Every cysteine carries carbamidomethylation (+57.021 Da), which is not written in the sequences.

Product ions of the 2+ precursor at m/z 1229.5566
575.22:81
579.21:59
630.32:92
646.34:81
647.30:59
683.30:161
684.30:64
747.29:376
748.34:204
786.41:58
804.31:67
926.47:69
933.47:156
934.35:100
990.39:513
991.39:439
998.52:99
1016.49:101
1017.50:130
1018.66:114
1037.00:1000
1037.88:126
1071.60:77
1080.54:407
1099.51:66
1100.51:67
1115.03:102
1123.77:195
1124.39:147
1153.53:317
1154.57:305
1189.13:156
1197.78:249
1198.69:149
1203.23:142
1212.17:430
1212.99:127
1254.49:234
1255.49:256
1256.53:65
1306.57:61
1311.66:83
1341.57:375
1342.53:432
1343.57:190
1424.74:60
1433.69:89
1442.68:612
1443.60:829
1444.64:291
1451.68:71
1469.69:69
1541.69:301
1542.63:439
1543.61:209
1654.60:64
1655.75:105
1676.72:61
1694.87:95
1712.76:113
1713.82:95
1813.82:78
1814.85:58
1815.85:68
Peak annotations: 575.22 is y4, 646.34 is y5, 747.29 is y6, 933.47 is y7, 990.39 is y8, 1153.53 is y9, 1254.49 is y10, 1341.57 is y11, 1442.68 is y12, 1541.69 is y13, 1123.77 is y19^2, 804.31 is b7, 1016.49 is b9, 1424.74 is y12-18, 786.41 is b7-18, 998.52 is b9-18, 1099.51 is b10-18, 1100.51 is b10-17, 1451.68 is b13-17, 748.34 is y6 M+1, 934.35 is y7 M+1
Likeliest peptide: LVSSPCCIVTSTYGWTANM[+15.9949]ER[+10.0083]
Certainty: 99%
Modified residues: oxidation on M19 and a heavy SILAC label on R21; Formula: C97[13C]6H162N24[15N]4O35S3; Calculated mass: 2457.1002 Da; Error: -0.6 ppm; Share of listed intensity explained: 33%; Bond coverage: 12 of 20; Order not fixed by the main ion series: L1-V2, S3-C7, N18-R21

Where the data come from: The origin of the sample is Homo sapiens. Sample conditions: strain: 293T; material: cell lysate; extract: streptavidin affinity purification. The proteins were cleaved with trypsin. Data acquired on LTQ Orbitrap Velos. Expect fragment mass errors of up to 0.5 m/z.